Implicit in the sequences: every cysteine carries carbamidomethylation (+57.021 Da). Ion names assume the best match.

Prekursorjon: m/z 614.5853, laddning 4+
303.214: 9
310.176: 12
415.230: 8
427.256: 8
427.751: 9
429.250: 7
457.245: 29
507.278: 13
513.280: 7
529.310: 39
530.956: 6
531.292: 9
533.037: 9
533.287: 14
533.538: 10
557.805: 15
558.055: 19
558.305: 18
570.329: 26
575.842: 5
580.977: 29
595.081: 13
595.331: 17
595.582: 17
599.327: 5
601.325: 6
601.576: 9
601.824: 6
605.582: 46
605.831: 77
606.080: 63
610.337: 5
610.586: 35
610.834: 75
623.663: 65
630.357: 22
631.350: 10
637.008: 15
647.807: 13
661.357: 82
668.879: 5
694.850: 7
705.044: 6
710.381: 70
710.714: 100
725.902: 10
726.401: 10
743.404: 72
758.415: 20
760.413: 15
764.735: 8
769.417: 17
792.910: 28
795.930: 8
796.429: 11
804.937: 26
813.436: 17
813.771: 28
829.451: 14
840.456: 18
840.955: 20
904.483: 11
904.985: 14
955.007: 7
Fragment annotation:
ion	m/z
y18+++ M+1	710.714
y17+++	661.357
y19+++	743.404
y18+++	710.381
y16+++	623.663
y4+	529.310
b4-NH3+	457.245
y15+++	580.977
y14++	792.910
b5-NH3+	570.329
b14-H2O++	804.937
y5+	630.357
y6+	758.415
b15-NH3++	840.955
y19++++ M+1	558.055
y19++++ M+2	558.305
b15-H2O++	840.456
b13-H2O++	769.417
y19++++	557.805
y7+	829.451
y18++++ M+1	533.287
b16-H2O++ M+1	904.985
b3-NH3+	310.176
b16-H2O++	904.483
b12-H2O++ M+1	726.401
b12-H2O++	725.902
y18++++ M+2	533.538
y2+	303.214
y18++++	533.037
b7-NH3++	427.751
y7++	415.230
b7-H2O++	427.256
y12++	694.850
b17-H2O++	955.007
b10-H2O++	575.842
b11-H2O++	668.879
Assignment: QVVFLQRPVTWNSAAQTPERK, 0.99
Chemical formula: C110H175N33O31
Calculated mass: 2454.3132 Da
Error: -0.4 ppm
Bond coverage: 12 of 20
Protein match: Raftlin-2 (Rftn2, Q8CHX7)
Location: 392-412
Precursor neutral mass: 2454.312 Da

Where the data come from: Material from Mus musculus was analysed. Conditions of this sample: run type: fraction series; strain: C57BL/6; material: hippocampus; extract: synaptosome fraction; treatment: DSSO cross-linking; fraction: SCX fraction 17. Protein digestion was performed with trypsin. The measurements used LTQ Orbitrap Elite as the mass spectrometer and CID for fragmentation.